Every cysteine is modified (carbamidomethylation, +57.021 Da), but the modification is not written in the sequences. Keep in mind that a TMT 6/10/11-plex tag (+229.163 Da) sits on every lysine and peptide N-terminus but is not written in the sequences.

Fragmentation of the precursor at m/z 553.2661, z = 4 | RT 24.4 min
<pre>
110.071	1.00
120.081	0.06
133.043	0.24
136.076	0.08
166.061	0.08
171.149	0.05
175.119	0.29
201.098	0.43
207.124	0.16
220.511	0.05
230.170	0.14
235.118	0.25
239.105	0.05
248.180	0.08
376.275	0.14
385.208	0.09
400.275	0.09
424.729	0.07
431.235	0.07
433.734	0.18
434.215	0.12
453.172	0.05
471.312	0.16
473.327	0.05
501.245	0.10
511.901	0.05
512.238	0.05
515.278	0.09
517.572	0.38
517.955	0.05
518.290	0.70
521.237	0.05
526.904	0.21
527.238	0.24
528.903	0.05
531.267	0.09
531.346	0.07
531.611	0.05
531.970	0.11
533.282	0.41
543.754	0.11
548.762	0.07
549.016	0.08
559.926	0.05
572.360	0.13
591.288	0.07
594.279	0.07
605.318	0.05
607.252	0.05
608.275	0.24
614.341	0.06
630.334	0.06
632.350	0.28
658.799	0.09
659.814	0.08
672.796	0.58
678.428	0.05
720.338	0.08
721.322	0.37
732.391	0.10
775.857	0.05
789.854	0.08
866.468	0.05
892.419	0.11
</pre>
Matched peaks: Imm-H (110.07), Imm-C(cam) (133.04), y1 (175.12), PH-CO internal (207.12), cleaved tag (230.17), PH internal (235.12), y6++ (385.21), b2 (400.28), y7++ (433.73), y3 (434.22), HGEE internal (453.17), b3 (471.31), b12+++ (526.90), b12+++ M+1 (527.24), y4 (533.28), b8++ (543.75), precursor-H2O++++ (548.76), precursor-H2O++++ M+1 (549.02), b13+++ (559.93), b4 (572.36), y10++ (591.29), b9++ (608.28), y5 (632.35), y11++ (659.81), b10++ (672.80), b11++ (721.32), b5 (732.39), b12++ (789.85), y7 (866.47), b6 (892.42)
Sequences that fit: {"GLATCCHGEEPHVVGW(ox)R": "75%"}
Precursor neutral mass: 2209.035 Da

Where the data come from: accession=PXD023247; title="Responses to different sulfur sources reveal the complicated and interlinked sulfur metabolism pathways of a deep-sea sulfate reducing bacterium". Sample source (organism): Oceanidesulfovibrio marinus. The sample: run type: fraction series; strain: CS1; material: cells. The proteins underwent trypsin digestion. Recorded with HCD fragmentation (instrument: Q Exactive Plus).